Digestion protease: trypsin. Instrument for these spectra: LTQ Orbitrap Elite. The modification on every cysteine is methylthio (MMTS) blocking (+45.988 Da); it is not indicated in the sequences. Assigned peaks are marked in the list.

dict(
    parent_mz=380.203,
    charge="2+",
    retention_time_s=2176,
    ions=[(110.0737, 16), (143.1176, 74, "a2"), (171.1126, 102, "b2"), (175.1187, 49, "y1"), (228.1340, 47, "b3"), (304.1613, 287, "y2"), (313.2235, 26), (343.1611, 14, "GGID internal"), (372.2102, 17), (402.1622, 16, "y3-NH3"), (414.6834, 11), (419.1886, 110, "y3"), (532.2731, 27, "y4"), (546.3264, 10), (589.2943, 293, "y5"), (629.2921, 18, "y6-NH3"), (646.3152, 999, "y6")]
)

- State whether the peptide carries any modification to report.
  No modifications to list.

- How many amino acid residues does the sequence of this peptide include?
  7 residues in total.

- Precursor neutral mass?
  It comes to 758.391 Da, via (m/z − 1.00728) × 2.

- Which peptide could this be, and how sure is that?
  LGGIDER (very strong)

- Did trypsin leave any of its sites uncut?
  None.

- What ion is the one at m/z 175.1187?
  That's y1 at m/z 175.1187, in other words the last residue (R), charge 1+.